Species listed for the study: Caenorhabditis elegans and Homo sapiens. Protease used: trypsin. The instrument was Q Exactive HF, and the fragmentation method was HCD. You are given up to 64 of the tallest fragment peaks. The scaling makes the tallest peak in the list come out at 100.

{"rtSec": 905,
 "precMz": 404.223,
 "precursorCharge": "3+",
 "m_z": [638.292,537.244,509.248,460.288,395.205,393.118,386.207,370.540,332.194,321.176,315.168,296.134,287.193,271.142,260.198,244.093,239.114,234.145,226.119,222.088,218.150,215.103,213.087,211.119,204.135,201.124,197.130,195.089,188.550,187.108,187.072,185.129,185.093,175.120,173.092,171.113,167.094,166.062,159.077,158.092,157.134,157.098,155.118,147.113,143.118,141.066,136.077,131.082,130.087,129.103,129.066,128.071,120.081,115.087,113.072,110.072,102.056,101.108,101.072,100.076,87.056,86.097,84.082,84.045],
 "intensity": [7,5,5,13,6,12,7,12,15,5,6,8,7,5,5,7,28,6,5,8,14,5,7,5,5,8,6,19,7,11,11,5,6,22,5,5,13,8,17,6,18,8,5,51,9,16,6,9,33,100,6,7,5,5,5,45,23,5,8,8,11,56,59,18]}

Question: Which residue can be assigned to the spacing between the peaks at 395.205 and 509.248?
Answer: The spacing comes out at 114.043. That corresponds to asparagine (N), residue mass 114.043.

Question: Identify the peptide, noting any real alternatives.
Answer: THGVNELKNAK [99%]

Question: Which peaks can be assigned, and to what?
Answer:
84.045: imm E-H2O
84.082: imm K-NH3
86.097: imm L/I
87.056: imm N
101.108: imm K
102.056: imm E
110.072: imm H
129.103: y1-H2O+
130.087: y1-NH3+
147.113: y1+
201.124: y2-NH3+
211.119: a2+
218.150: y2+
239.114: b2+
271.142: internal-GVN
287.193: y5++
296.134: b3+
315.168: y3-NH3+
332.194: y3+
370.540: y10+++
395.205: b4+
460.288: y4+
509.248: b5+
638.292: b6+